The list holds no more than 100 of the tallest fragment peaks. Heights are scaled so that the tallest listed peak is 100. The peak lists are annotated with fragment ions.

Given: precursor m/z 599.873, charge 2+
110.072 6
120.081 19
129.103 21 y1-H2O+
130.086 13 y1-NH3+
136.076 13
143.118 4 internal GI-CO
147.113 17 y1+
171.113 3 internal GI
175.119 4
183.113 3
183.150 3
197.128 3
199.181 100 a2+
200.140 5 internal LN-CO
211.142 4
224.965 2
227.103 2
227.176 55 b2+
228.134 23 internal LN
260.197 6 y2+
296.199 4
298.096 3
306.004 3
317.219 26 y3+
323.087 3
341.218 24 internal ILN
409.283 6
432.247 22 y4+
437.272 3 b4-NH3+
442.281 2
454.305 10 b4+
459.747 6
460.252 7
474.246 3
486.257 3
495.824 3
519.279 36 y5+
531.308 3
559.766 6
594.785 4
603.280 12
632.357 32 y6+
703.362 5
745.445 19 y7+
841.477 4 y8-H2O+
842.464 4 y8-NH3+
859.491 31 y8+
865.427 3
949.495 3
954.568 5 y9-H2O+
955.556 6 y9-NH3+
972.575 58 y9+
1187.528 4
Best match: IILNLLSN[+0.9840]GIK (99%)
Modifications: deamidation on N8 | Share of listed intensity explained: 79% | Bond coverage: 9 of 10 | Source protein: histidine kinase (CD630_15790, Q186D3) | Residues: 486-496 | Observed mass: 1197.731 Da | Stretches of unproven order: none

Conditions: The analysed material came from Clostridioides difficile 630. Sample details: strain: 630; material: spores; extract: total spore proteins, urea 8 M. enzyme=trypsin. Instrument: Q Exactive HF, HCD.